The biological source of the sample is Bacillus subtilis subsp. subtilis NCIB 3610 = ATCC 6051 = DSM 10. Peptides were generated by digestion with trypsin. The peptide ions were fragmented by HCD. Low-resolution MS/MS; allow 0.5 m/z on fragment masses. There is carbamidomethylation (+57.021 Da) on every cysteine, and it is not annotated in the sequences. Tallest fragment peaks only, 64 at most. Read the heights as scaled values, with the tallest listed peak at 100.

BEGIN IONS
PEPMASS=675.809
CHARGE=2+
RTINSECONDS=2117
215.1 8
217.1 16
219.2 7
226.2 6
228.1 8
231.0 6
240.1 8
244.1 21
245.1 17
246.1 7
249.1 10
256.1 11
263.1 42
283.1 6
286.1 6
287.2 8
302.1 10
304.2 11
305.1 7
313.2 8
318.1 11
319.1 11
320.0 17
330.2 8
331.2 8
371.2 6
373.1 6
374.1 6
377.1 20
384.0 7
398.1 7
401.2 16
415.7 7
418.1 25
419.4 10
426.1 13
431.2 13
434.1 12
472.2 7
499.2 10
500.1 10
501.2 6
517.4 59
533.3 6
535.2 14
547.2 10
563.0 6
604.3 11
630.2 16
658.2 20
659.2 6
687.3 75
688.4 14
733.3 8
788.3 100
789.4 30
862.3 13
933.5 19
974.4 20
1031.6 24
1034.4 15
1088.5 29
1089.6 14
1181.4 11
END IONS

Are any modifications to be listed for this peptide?
Reportable modification: yes; oxidation on M1.

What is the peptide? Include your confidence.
{"M[+15.9949]DGGWTGIVNER": "99%"}

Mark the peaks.
- y2+, 304.2
- y3+, 418.1
- y4+, 517.4
- y5+, 630.2
- y6+, 687.3
- y7+, 788.3
- y8+, 974.4
- y9+, 1031.6
- y10+, 1088.5
- b2+, 263.1
- b3+, 320.0
- b4+, 377.1
- b5+, 563.0
- b9+, 933.5
- y2-H2O+, 286.1
- y3-NH3+, 401.2
- y4-H2O+, 499.2
- y4-NH3+, 500.1
- b3-H2O+, 302.1
- a5+, 535.2
- y6+ 13C, 688.4
- y7+ 13C, 789.4
- y10+ 13C, 1089.6